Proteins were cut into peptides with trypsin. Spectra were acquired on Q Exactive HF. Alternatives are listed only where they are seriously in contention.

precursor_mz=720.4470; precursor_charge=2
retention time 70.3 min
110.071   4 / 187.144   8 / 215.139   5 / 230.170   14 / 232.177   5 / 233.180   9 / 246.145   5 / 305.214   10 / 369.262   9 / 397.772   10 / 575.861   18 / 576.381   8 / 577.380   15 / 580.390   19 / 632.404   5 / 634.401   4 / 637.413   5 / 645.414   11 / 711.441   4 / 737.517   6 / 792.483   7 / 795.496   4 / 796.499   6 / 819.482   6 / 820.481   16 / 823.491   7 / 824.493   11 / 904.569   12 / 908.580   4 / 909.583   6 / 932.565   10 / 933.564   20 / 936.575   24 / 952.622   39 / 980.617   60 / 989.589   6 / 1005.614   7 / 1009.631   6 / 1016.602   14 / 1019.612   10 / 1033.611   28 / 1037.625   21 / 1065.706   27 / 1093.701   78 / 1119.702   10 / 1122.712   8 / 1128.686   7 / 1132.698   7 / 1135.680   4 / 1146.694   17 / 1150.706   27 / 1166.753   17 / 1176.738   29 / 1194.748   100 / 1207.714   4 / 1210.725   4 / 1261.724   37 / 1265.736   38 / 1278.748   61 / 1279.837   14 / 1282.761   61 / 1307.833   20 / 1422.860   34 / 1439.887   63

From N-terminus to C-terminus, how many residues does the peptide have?
It has 7 residues.

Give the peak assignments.
246.15: y(2), 737.52: b(1), 980.62: b(3), 1093.70: b(4), 1194.75: b(5), 1307.83: b(6), 1176.74: b(5)-18, 645.41: b(6)-18^2, 952.62: a(3), 1065.71: a(4), 1166.75: a(5), 1279.84: a(6), 711.44: p-18^2, 1439.89: p, 305.21: whole tag

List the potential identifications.
(+304.21)-K(+304.21)GWLTIN (probable, 90%)

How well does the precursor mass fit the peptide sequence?
The deviation from the calculated m/z of 720.4469 is +0.1 ppm.